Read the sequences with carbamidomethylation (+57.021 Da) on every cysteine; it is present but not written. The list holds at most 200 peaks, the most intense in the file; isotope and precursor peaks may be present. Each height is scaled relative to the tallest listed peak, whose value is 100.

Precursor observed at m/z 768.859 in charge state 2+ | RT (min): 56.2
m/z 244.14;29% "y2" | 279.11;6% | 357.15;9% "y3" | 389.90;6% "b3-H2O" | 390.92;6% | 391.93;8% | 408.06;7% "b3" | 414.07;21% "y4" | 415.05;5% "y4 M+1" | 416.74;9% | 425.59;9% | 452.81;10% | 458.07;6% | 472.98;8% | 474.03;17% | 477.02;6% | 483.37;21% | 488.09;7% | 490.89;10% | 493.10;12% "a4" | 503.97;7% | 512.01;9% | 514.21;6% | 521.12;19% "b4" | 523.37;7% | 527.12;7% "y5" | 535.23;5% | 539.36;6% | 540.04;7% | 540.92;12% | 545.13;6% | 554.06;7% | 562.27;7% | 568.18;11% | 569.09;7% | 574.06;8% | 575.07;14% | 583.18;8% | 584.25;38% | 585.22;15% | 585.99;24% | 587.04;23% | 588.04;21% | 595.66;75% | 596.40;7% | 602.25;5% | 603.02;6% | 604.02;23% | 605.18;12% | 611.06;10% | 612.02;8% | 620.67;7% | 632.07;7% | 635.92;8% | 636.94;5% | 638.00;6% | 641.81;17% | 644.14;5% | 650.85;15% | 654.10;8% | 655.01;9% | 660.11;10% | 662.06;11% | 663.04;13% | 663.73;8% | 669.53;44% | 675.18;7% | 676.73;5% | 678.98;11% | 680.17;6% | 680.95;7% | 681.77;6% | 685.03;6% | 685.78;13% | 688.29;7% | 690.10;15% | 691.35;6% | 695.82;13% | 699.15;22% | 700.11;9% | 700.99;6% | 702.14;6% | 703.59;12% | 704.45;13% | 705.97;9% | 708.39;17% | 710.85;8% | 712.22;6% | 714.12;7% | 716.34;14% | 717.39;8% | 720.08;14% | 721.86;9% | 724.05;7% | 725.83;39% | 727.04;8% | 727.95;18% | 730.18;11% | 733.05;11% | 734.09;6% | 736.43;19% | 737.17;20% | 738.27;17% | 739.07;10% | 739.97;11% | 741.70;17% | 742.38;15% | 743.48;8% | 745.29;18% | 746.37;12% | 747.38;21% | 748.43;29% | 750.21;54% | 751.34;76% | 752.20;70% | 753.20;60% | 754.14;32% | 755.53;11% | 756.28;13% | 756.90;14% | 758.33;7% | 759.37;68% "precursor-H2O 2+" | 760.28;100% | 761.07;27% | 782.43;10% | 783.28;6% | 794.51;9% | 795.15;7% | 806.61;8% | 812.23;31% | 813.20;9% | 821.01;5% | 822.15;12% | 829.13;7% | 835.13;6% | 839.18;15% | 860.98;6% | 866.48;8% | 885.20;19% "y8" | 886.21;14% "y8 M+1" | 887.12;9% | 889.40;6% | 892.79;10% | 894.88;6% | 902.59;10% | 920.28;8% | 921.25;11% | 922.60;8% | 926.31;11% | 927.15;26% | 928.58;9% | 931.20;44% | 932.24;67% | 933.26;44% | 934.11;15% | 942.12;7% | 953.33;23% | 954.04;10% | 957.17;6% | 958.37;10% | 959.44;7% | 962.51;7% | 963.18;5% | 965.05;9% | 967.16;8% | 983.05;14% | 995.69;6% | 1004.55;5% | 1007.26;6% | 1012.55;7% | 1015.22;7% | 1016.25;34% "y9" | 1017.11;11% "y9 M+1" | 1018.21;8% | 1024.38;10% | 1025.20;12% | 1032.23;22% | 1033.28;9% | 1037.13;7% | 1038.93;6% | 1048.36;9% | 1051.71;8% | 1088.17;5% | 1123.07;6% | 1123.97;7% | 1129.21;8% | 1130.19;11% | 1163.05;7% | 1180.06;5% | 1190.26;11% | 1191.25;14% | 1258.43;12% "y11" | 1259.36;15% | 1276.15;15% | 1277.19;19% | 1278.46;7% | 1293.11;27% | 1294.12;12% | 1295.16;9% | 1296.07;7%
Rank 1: MM[+15.9949]EIMDENLGLPK - likely, 65%; alternatively M[+15.9949]MEIMDENLGLPK - unlikely, 15%; alternatively MMEIM[+15.9949]DENLGLPK - unlikely, 10%
The site of the modification is ambiguous.
Measured neutral mass: 1535.703 Da

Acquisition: Peptides were produced with trypsin as the protease. The technique used to fragment the peptides was CID. Fragments were measured at unit resolution, so match them within 0.5 m/z.